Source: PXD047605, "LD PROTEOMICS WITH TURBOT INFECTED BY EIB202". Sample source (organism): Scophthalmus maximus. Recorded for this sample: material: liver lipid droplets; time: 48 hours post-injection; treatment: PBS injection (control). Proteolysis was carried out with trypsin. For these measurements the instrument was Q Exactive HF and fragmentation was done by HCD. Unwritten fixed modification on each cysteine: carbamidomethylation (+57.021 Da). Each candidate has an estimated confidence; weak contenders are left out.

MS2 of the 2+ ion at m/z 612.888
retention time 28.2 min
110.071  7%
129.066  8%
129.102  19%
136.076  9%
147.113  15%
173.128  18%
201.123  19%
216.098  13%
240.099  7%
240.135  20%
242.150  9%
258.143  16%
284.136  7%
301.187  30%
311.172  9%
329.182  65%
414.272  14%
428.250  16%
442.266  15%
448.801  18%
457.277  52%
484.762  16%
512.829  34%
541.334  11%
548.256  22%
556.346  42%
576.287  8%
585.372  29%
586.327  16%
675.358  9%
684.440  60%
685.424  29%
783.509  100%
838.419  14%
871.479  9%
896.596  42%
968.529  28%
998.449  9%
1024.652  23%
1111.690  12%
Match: LSGAIVVKPNVK
Assignment confidence: 0.99
Other candidates: none close
PTMs: none; Elemental formula: C56H101N15O15; Monoisotopic mass: 1223.7602 Da; Bonds covered: 9 of 11; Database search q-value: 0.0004; Specificity: one end was not made by the enzyme; Order taken from the database: P9-V11
Peak labels: 147.113 = y1, 457.277 = y4, 585.372 = y5, 684.440 = y6, 783.509 = y7, 896.596 = y8, 448.801 = y8++, 1024.652 = y10, 512.829 = y10++, 1111.690 = y11, 556.346 = y11++, 201.123 = b2, 258.143 = b3, 329.182 = b4, 442.266 = b5, 541.334 = b6, 129.102 = y1-H2O, 240.135 = b3-H2O, 311.172 = b4-H2O, 173.128 = a2, 301.187 = a4, 414.272 = a5, 129.066 = int. GA, 216.098 = int. SGA, 242.150 = int. GAI